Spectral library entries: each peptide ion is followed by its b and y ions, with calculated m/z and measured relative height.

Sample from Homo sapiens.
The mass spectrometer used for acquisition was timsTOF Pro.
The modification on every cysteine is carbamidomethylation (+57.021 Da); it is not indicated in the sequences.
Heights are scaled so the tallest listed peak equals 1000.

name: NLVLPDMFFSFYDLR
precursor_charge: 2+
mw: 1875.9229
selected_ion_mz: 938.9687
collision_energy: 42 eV
moz: [327.203,440.287,930.475,947.462,1094.531,1340.598,1437.651]
rel: [917,778,1000,519,917,241,713]
ion: ["b3","b4","b8","y7","y8","y10","y11"]

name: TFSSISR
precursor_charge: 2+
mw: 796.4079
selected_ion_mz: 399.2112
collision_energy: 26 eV
moz: [249.123,262.151,375.235,462.267,549.299,696.367]
rel: [492,545,291,349,1000,561]
ion: ["b2","y2","y3","y4","y5","y6"]

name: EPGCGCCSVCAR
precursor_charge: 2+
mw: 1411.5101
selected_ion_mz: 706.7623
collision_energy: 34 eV
moz: [406.187,501.176,505.255,592.287,752.318,912.348,969.370,1129.401,1186.422,1238.406]
rel: [1000,466,677,631,662,421,451,83,534,338]
ion: ["y3","b5","y4","y5","y6","y7","y8","y9","y10","b11"]

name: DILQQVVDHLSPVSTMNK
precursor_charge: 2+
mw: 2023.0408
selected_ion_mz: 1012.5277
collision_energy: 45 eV
moz: [392.196,697.388,776.397,796.456,1048.542,1113.572,1161.626,1248.658]
rel: [551,1000,669,373,271,339,788,796]
ion: ["y3","b6","y7","b7","b9","y10","b10","b11"]

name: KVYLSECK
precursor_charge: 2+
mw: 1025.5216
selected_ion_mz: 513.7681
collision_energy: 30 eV
moz: [307.143,436.186,504.318,523.218,636.302,799.365,880.423,898.434]
rel: [635,392,608,534,507,1000,155,669]
ion: ["y2","y3","b4","y4","y5","y6","b7","y7"]

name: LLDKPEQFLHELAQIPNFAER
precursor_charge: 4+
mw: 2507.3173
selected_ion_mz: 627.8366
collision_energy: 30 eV
moz: [367.185,375.199,522.267,523.275,567.350,636.310,675.856,732.398,733.363,767.917,824.451,831.946,888.488,1084.604,1221.663]
rel: [1000,469,464,402,486,536,559,50,849,676,452,385,989,240,140]
ion: ["y6^2+","y3","y4","y9^2+","b5","y5","b11^2+","b12^2+","y6","b13^2+","b7","b14^2+","b15^2+","b9","b10"]

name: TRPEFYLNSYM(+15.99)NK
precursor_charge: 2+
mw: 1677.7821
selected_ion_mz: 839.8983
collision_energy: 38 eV
moz: [408.191,571.254,631.320,772.329,794.383,885.413,907.467,1021.510,1048.477,1108.542,1271.605,1418.641]
rel: [707,1000,567,166,274,325,344,376,548,388,420,484]
ion: ["y3","y4","b5","y6","b6","y7","b7","b8","y8","b9","b10","b11"]